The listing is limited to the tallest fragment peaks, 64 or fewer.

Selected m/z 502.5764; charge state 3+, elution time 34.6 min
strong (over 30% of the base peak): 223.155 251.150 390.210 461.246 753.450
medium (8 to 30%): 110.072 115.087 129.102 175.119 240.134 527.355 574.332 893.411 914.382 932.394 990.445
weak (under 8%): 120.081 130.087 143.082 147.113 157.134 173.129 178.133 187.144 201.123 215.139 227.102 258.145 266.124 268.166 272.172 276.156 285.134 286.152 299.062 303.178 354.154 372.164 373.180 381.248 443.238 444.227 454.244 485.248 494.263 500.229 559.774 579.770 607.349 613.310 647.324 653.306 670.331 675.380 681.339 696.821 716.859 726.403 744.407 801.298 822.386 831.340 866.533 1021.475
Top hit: LSFHQ(deam)GC(cam)TIASQR, firm, 99%
Calculated mass: 1504.7093 Da
Precursor error: -1.3 ppm
Explained intensity: 49%
Organism: Homo sapiens
Residues whose order the peaks leave open: Q5-C7
Identified fragments: immonium H 110.07; immonium F 120.08; a2 173.13; y1 175.12; int(TI-CO) 187.14; b2 201.12; int(TI) 215.14; int(FH) 285.13; y2-NH3 286.15; y2 303.18; int(SFH-H2O) 354.15; int(SFH) 372.16; y3-NH3 373.18; y3 390.21; y4-H2O 443.24; y4 461.25; b4 485.25; y5 574.33; y10 2+ 579.77; y11 2+ 653.31; y6 675.38; y12 2+ 696.82; b7 831.34; b8-H2O 914.38; b8 932.39; y9 1021.48

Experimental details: Organism: Homo sapiens. The enzyme used for digestion was trypsin. Acquired with HCD fragmentation.